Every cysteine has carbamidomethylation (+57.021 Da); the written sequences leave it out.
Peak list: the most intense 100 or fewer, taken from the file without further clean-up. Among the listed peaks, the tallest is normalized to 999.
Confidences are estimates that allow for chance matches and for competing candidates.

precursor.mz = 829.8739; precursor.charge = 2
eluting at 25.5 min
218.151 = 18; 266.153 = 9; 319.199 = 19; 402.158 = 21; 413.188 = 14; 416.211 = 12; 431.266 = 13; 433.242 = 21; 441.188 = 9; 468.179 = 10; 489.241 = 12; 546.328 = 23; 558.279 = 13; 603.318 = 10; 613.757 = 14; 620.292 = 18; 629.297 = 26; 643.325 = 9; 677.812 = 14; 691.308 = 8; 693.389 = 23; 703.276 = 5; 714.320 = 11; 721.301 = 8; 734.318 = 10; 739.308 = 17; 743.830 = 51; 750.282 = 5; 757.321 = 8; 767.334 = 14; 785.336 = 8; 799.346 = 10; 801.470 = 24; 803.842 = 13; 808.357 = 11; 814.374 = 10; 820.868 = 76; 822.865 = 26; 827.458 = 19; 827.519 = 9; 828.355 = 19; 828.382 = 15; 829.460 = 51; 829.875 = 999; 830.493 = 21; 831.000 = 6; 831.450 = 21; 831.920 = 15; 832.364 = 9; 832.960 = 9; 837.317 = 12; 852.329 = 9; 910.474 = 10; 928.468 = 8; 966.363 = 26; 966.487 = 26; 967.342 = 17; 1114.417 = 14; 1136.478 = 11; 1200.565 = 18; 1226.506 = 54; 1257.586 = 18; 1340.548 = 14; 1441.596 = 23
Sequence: TANDGD[Dehydrated]HGSEFLNTAK
Est. probability: 0.85
Lower-ranked matches: another sequence or form (prob. 0.15)
Formula: C69H103N21O27
Explained intensity: 74%
Identified fragments:
y(2)	218.151
y(3)	319.199
b(4)	402.158
y(4)-NH3	416.211
y(4)	433.242
y(5)	546.328
b(12)++	613.757
y(12)-H2O++	620.292
y(12)++	629.297
y(13)-H2O++	677.812
y(6)	693.389
b(14)++	721.301
y(14)++	743.830
b(8)	750.282
p-H2O++	820.868
p++	829.875
b(9)	837.317
b(10)	966.363
y(9)	966.487
y(11)	1200.565
b(12)	1226.506
y(12)	1257.586
b(13)	1340.548
b(14)	1441.596

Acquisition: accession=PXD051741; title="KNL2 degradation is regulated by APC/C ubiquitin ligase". Species sampled: Arabidopsis thaliana. Experimental condition: extract: IgG bead affinity purification, in-gel tryptic digest. Enzyme used for proteolysis: trypsin. The measurements were made on maXis.